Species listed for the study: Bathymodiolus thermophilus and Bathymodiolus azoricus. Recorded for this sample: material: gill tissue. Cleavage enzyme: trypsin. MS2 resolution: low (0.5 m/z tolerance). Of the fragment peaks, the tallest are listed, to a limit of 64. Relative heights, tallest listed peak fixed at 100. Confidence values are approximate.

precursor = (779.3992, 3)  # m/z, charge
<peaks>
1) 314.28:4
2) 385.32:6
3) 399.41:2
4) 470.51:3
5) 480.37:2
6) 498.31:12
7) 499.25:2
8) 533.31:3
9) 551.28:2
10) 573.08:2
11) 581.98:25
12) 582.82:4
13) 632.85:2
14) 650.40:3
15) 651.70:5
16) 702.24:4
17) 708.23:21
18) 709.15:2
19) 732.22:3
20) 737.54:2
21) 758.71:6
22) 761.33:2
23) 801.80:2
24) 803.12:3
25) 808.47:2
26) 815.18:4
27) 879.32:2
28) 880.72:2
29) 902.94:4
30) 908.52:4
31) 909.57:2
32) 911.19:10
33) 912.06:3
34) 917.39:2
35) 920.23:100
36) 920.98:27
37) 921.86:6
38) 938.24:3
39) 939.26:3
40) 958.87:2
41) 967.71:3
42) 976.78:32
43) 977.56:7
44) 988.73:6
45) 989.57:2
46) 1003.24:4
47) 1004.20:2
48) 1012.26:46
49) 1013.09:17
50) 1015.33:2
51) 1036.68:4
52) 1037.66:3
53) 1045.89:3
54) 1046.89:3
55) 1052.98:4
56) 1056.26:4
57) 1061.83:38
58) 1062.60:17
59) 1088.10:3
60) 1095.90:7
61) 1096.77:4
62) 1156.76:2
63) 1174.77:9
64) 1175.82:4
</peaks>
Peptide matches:
  DVVALPILHDTPGEM[Oxidation]AQATDVK | 0.99
Modifications: oxidation on M15 | Intensity explained: 62% | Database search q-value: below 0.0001 | Measured neutral mass: 2335.176 Da | Stretches of unproven order: D1-V2, P6-I7, L8-T11, P12-M15, A16-A18, D20-K22
Identified fragments:
m/z 314.28: b_3
m/z 385.32: b_4
m/z 498.31: b_5
m/z 499.25: b_5 13C
m/z 581.98: y_11^2
m/z 708.23: y_20^3 or b_7
m/z 803.12: b_15^2
m/z 815.18: y_15^2
m/z 911.19: y_17-H2O^2
m/z 920.23: y_17^2
m/z 938.24: b_18^2
m/z 976.78: y_18^2
m/z 988.73: b_19^2
m/z 1012.26: y_19^2
m/z 1061.83: y_20^2
m/z 1174.77: b_11
m/z 1175.82: b_11 13C